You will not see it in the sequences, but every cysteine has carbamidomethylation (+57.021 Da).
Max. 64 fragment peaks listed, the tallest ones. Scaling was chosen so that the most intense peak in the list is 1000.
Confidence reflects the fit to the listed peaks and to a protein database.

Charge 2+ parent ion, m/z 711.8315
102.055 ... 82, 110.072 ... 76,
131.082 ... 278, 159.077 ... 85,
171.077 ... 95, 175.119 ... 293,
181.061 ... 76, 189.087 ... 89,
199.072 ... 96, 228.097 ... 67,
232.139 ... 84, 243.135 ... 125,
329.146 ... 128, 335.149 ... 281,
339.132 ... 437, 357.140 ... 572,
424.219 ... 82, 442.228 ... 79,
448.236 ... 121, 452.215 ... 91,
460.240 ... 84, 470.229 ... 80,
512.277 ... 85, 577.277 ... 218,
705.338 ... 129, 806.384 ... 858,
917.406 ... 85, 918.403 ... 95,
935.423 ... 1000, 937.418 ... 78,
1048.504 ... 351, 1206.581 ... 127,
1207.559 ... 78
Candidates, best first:
* ESGTLETQEICR | high
Molecular formula: C56H95N17O24S
Share of listed intensity explained: 76%
Cleavages seen: 9 of 11
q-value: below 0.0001
Protein's organism: Paracoccus denitrificans
Neutral mass: 1421.648 Da
Residues whose order the peaks leave open: E1-S2, G3-T4
Peaks accounted for: 935.423 = y7, 806.384 = y6, 357.140 = b4-18, 1048.504 = y8, 175.119 = y1, 335.149 = y2, 131.082 = internal GT-28, 577.277 = y4, 705.338 = y5, 1206.581 = y10, 243.135 = internal LE, 448.236 = y3, 199.072 = b2-18, 918.403 = y7-17, 189.087 = a2, 917.406 = y7-18, 159.077 = internal GT, 102.055 = a1, 470.229 = b5-18

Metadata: Sample species: Paracoccus denitrificans PD1222. Sample details: strain: PD1222; material: cells; time: mid-exponential phase; extract: SDS lysate, tryptic peptides (SP3). The peptides come from proteins digested with trypsin. Spectra were acquired on Q Exactive.